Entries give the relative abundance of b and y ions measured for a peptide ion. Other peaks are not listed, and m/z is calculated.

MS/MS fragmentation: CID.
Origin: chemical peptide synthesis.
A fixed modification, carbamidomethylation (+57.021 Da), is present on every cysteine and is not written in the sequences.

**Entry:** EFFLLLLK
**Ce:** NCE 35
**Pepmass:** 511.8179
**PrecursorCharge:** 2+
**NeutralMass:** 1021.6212
m/z;Int.;assignment
147.1128;0.01;y1
260.1969;0.18;y2
277.1183;0.03;b2
300.2282;0.01;y5²⁺
373.2809;1.00;y3
424.1867;0.01;b3
486.3650;0.51;y4
537.2708;0.01;b4
599.4490;0.14;y5
650.3548;0.01;b5
746.5175;0.22;y6
763.4389;0.01;b6
876.5229;0.01;b7
893.5859;0.01;y7

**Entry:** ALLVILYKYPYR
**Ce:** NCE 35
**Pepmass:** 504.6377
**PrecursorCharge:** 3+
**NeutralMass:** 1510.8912
m/z;Int.;assignment
175.1190;0.01;y1
185.1284;0.10;b2
218.1212;0.01;y3²⁺
298.2125;0.03;b3
299.6528;0.01;y4²⁺
338.1823;0.01;y2
363.7003;0.01;y5²⁺
397.2809;0.03;b4
435.2350;0.06;y3
445.2320;0.02;y6²⁺
457.8073;0.05;b8²⁺
510.3650;0.01;b5
539.3390;0.01;b9²⁺
558.3160;0.05;y8²⁺
587.8654;0.01;b10²⁺
598.2984;0.07;y4
607.8502;0.16;y9²⁺
623.4490;0.01;b6
664.3923;1.00;y10²⁺
669.3970;0.01;b11²⁺
720.9343;0.02;y11²⁺
726.3933;0.01;y5
786.5124;0.02;b7
889.4567;0.01;y6
914.6074;0.01;b8
1002.5407;0.01;y7
1077.6707;0.01;b9

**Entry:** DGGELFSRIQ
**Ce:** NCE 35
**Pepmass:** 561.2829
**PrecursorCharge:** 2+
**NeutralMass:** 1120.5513
m/z;Int.;assignment
173.0557;0.01;b2
230.0771;0.03;b3
260.1605;0.14;y2
325.6847;0.01;y5²⁺
359.1198;0.19;b4
382.2267;0.01;y6²⁺
416.2616;0.18;y3
431.7063;0.10;b8²⁺
472.2038;0.33;b5
475.2587;0.05;y8²⁺
488.2484;0.10;b9²⁺
503.2936;0.72;y4
619.2722;0.23;b6
650.3621;1.00;y5
706.3043;0.07;b7
763.4461;0.47;y6
862.4053;0.30;b8
892.4887;0.03;y7
949.5101;0.01;y8
975.4894;0.53;b9
1006.5316;0.01;y9

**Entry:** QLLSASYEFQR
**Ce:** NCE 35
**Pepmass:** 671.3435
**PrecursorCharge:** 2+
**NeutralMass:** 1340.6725
m/z;Int.;assignment
242.1499;0.12;b2
303.1775;0.09;y2
355.2340;0.24;b3
371.6796;0.01;y5²⁺
415.1956;0.01;y6²⁺
442.2660;0.06;b4
450.2459;0.39;y3
494.2302;0.05;y8²⁺
513.3031;0.10;b5
550.7722;0.13;y9²⁺
579.2885;0.39;y4
600.3351;0.07;b6
607.3142;0.01;y10²⁺
742.3519;0.51;y5
763.3985;0.02;b7
829.3839;1.00;y6
892.4411;0.05;b8
900.4210;0.43;y7
987.4531;0.77;y8
1039.5095;0.03;b9
1100.5371;0.49;y9
1167.5681;0.05;b10
1213.6212;0.07;y10

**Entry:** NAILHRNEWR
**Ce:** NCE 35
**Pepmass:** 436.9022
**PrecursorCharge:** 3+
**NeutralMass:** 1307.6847
m/z;Int.;assignment
175.1190;0.03;y1
181.1028;0.01;y2²⁺
186.0873;0.09;b2
245.6241;0.04;y3²⁺
275.1608;0.01;b5²⁺
299.1714;0.16;b3
353.2114;0.02;b6²⁺
361.1983;0.09;y2
380.6961;0.07;y5²⁺
410.2328;0.03;b7²⁺
412.2554;0.03;b4
449.2256;0.14;y6²⁺
474.7541;0.04;b8²⁺
505.7676;0.35;y7²⁺
549.3143;0.02;b5
562.3096;1.00;y8²⁺
567.7938;0.02;b9²⁺
597.8282;0.12;y9²⁺
604.2838;0.05;y4
819.4584;0.01;b7

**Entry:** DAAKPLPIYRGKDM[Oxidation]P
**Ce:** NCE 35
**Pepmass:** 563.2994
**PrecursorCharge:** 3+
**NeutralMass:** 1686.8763
m/z;Int.;assignment
187.0713;0.03;b2
242.1317;0.01;b5²⁺
258.1085;0.03;b3
263.1060;0.03;y2
282.1283;0.01;y5²⁺
298.6738;0.01;b6²⁺
347.2001;0.02;b7²⁺
360.1789;0.01;y6²⁺
378.1329;0.01;y3
386.2034;0.01;b4
441.7105;0.01;y7²⁺
483.2562;0.02;b5
485.2738;0.01;b9²⁺
498.2526;0.07;y8²⁺
506.2279;0.05;y4
546.7789;0.18;y9²⁺
563.3244;0.01;b10²⁺
596.3402;0.03;b6
603.3210;0.06;y10²⁺
651.8474;1.00;y11²⁺
655.8826;0.04;b12²⁺
693.3930;0.02;b7
713.3961;0.12;b13²⁺
715.8948;0.11;y12²⁺
719.3505;0.02;y6
751.4134;0.07;y13²⁺
786.9138;0.14;b14²⁺
786.9319;0.14;y14²⁺
806.4771;0.01;b8
882.4138;0.02;y7
969.5404;0.01;b9
995.4979;0.01;y8
1092.5507;0.03;y9
1125.6415;0.01;b10
1205.6348;0.01;y10
1302.6875;0.01;y11

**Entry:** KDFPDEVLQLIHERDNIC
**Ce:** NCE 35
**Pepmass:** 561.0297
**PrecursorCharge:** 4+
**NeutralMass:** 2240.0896
m/z;Int.;assignment
179.0485;0.17;y1
196.1024;0.01;b3²⁺
244.1292;0.01;b2
292.1326;0.03;y2
302.1423;0.02;b5²⁺
315.1399;0.01;y7³⁺
339.1554;0.01;y5²⁺
352.8346;0.01;y8³⁺
366.6636;0.06;b6²⁺
390.5292;0.01;y9³⁺
391.1976;0.06;b3
406.1755;0.01;y3
416.1978;0.07;b7²⁺
433.2154;0.03;y10³⁺
470.9101;0.23;y11³⁺
472.7398;0.12;b8²⁺
479.2575;0.01;b12³⁺
503.9329;0.16;y12³⁺
521.2025;0.05;y4
522.2717;0.02;b13³⁺
528.7482;0.14;y8²⁺
536.7691;0.04;b9²⁺
546.9471;0.07;y13³⁺
574.3054;0.01;b14³⁺
585.2894;0.09;y14³⁺
585.2902;0.09;y9²⁺
593.3112;0.03;b10²⁺
603.2773;0.06;b5
617.6404;0.04;y15³⁺
649.3195;0.44;y10²⁺
649.8531;0.44;b11²⁺
650.6620;0.14;b16³⁺
666.6631;0.04;y16³⁺
677.3035;0.01;y5
705.0055;0.02;y17³⁺
705.8616;1.00;y11²⁺
718.3826;0.02;b12²⁺
732.3199;0.31;b6
755.3958;0.23;y12²⁺
782.9039;0.01;b13²⁺
806.3461;0.01;y6
819.9171;0.06;y13²⁺
831.3883;0.15;b7
877.4305;0.01;y14²⁺
918.4680;0.01;b15²⁺
925.9569;0.01;y15²⁺
943.4050;0.02;y7
944.4724;0.01;b8
975.4894;0.01;b16²⁺
1056.4891;0.01;y8
1057.0046;0.01;y17²⁺
1072.5310;0.01;b9
1298.6991;0.01;b11

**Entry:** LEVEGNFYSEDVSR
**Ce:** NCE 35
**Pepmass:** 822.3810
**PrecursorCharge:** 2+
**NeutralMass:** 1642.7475
m/z;Int.;assignment
243.1339;0.08;b2
262.1510;0.06;y2
342.2024;0.08;b3
361.2194;0.08;y3
428.1958;0.01;y7²⁺
471.2449;0.11;b4
476.2463;0.18;y4
501.7300;0.01;y8²⁺
528.2664;0.03;b5
558.7515;0.01;y9²⁺
587.2622;0.03;y10²⁺
605.2889;0.15;y5
642.3093;0.08;b6
651.7835;0.04;y11²⁺
692.3210;0.89;y6
701.3177;0.78;y12²⁺
765.8390;0.03;y13²⁺
789.3777;0.17;b7
855.3843;1.00;y7
952.4411;0.11;b8
1002.4527;0.52;y8
1039.4731;0.04;b9
1116.4956;0.22;y9
1168.5157;0.07;b10
1173.5171;0.84;y10
1283.5426;0.07;b11
1302.5597;0.53;y11
1382.6111;0.08;b12
1401.6281;0.20;y12
1469.6431;0.03;b13
1530.6707;0.01;y13

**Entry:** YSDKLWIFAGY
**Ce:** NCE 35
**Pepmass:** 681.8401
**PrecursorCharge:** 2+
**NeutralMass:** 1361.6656
m/z;Int.;assignment
239.1026;0.23;y2
251.1026;0.03;b2
304.1579;0.01;b5²⁺
310.1397;0.17;y3
366.1296;0.02;b3
397.1976;0.01;b6²⁺
457.2082;0.59;y4
494.2245;0.12;b4
499.2789;0.01;y8²⁺
527.2739;0.05;b8²⁺
562.7924;0.19;b9²⁺
570.2922;0.45;y5
591.3031;0.21;b10²⁺
600.3084;0.02;y10²⁺
607.3086;0.25;b5
756.3715;0.21;y6
793.3879;0.55;b6
869.4556;0.06;y7
906.4720;1.00;b7
997.5505;0.02;y8
1053.5404;0.35;b8
1112.5775;0.08;y9
1124.5775;0.35;b9
1181.5990;0.13;b10
1199.6095;0.02;y10

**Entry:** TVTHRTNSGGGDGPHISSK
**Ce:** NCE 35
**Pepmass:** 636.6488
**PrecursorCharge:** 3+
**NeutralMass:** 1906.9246
m/z;Int.;assignment
201.1234;0.04;b2
234.1448;0.01;y2
286.1635;0.03;y5²⁺
298.1692;0.01;b5²⁺
302.1711;0.01;b3
321.1768;0.09;y3
334.6899;0.01;y6²⁺
348.6930;0.01;b6²⁺
363.2007;0.12;y7²⁺
405.7145;0.03;b7²⁺
420.7141;0.01;y8²⁺
434.2609;0.06;y4
439.2299;0.01;b4
449.2249;0.05;y9²⁺
449.2305;0.05;b8²⁺
477.7356;0.05;y10²⁺
477.7412;0.05;b9²⁺
506.2463;0.06;y11²⁺
506.2520;0.06;b10²⁺
534.7627;0.02;b11²⁺
549.7623;0.02;y12²⁺
571.3198;0.02;y5
592.2762;0.15;b12²⁺
595.3311;0.04;b5
620.7869;0.06;b13²⁺
657.3077;0.02;y14²⁺
668.3726;0.03;y6
669.3133;0.03;b14²⁺
696.3787;0.01;b6
725.3940;0.16;y7
735.3582;0.08;y15²⁺
737.8427;0.16;b15²⁺
794.3848;0.18;b16²⁺
803.8877;0.19;y16²⁺
810.4217;0.01;b7
837.9008;0.04;b17²⁺
840.4210;0.02;y8
854.4115;1.00;y17²⁺
881.4168;0.05;b18²⁺
897.4424;0.04;y9
897.4537;0.04;b8
903.9457;0.01;y18²⁺
954.4639;0.03;y10
954.4752;0.03;b9
1011.4854;0.03;y11
1011.4966;0.03;b10
1068.5181;0.01;b11
1098.5175;0.02;y12
1183.5450;0.04;b12
1212.5603;0.01;y13
1240.5665;0.01;b13
1313.6080;0.01;y14

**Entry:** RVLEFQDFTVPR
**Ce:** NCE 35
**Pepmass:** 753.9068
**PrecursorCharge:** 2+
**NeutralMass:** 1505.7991
m/z;Int.;assignment
256.1768;0.01;b2
272.1717;0.04;y2
367.6952;0.01;y6²⁺
369.2609;0.01;b3
371.2401;0.01;y3
387.2189;0.01;b6²⁺
431.7245;0.01;y7²⁺
472.2878;0.02;y4
498.3035;0.09;b4
505.2587;0.01;y8²⁺
518.2665;0.01;b8²⁺
568.7904;0.01;b9²⁺
569.7800;0.01;y9²⁺
619.3562;0.99;y5
626.3220;0.01;y10²⁺
645.3719;0.02;b5
675.8563;0.01;y11²⁺
734.3832;0.03;y6
773.4304;0.03;b6
862.4418;0.02;y7
888.4574;1.00;b7
1009.5101;0.15;y8
1035.5258;0.02;b8
1136.5735;0.05;b9
1138.5527;0.04;y9
1235.6418;0.17;b10
1251.6368;0.05;y10
1332.6947;0.02;b11
1350.7052;0.10;y11

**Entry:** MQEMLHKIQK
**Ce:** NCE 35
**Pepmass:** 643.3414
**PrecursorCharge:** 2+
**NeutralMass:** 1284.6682
m/z;Int.;assignment
260.1064;0.36;b2
275.1714;0.16;y2
327.2083;0.01;y5²⁺
383.7503;0.01;y6²⁺
388.2554;0.38;y3
389.1489;0.62;b3
449.2706;0.07;y7²⁺
449.7173;0.07;b7²⁺
506.2593;0.12;b8²⁺
513.7919;0.41;y8²⁺
516.3504;0.70;y4
520.1894;0.29;b4
570.2886;0.86;b9²⁺
577.8212;0.32;y9²⁺
653.4093;0.75;y5
766.4934;0.70;y6
770.3324;0.70;b6
897.5339;0.67;y7
898.4274;0.93;b7
1011.5114;0.75;b8
1026.5764;1.00;y8
1139.5699;0.45;b9
1154.6350;0.05;y9